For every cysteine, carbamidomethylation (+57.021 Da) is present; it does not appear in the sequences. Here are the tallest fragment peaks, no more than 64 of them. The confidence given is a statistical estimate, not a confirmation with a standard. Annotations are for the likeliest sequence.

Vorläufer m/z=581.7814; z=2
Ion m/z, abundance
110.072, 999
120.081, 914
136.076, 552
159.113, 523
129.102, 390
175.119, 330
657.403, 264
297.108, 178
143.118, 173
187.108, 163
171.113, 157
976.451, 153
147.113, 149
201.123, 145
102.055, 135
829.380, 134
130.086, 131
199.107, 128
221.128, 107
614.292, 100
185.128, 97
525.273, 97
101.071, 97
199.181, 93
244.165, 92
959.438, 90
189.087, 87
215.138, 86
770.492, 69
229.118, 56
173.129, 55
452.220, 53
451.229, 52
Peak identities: 175.119 is y1 +R, 451.229 is y3 +FE, 614.292 is y4 +Y, 829.380 is y6 +SQ, 976.451 is y7 +F, 187.108 is b2 +SV, 159.113 is a2, 101.071 is imm(Q), 102.055 is imm(E), 120.081 is imm(F), 136.076 is imm(Y)
ID: SVFSQYFER, 99%
Formula: C54H75N13O16
Theoretical neutral mass: 1161.5455 Da
Mass error: +2.4 ppm
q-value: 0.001
From protein: Antiviral innate immune response receptor RIG-I (RIGI, A0A9L0TQS8)
Location: 399-407

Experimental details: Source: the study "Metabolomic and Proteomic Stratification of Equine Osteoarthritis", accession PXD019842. The sample originates from Equus caballus. Conditions of this sample: material: synovial fluid; extract: ProteoMiner depleted. Proteins were cut into peptides with trypsin. The mass spectrometer used for acquisition was Q Exactive.